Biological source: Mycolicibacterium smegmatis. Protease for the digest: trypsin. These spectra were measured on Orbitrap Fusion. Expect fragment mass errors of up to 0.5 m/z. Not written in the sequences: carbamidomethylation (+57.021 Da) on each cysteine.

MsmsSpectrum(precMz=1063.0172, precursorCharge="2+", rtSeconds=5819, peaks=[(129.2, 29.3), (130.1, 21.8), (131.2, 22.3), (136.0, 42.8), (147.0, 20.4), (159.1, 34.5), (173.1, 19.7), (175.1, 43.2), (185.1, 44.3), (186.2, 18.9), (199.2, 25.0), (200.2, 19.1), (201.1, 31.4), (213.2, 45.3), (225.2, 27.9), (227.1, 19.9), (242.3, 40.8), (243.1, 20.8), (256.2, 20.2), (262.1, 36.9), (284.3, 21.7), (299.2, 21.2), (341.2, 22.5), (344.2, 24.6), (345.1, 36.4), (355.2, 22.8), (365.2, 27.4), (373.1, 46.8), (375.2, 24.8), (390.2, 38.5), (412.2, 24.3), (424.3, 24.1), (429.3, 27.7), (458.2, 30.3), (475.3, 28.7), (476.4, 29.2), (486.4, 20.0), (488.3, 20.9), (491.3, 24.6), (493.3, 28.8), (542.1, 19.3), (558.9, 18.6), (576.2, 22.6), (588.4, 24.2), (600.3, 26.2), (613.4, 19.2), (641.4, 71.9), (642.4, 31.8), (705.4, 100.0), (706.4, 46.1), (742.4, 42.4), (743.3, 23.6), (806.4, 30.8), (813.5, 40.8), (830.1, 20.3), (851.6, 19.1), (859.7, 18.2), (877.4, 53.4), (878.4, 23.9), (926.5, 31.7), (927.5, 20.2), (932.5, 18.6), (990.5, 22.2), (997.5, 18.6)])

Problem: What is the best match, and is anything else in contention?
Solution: IQGGFLDFDAAIATPDQM[Oxidation]AK
Conf.: 99%

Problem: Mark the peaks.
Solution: {"129.2": "y1-H2O", "147.0": "y1", "225.2": "b2-NH3", "242.3": "b2", "299.2": "b3", "365.2": "y3", "475.3": "a5 or y4-H2O", "486.4": "b5-NH3", "493.3": "y4", "588.4": "a6", "705.4": "y6", "706.4": "y6 isotope", "806.4": "y7", "877.4": "y8", "990.5": "y9"}

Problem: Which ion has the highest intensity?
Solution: m/z 705.4: y6, the last 6 residues (PDQMAK), charge 1+.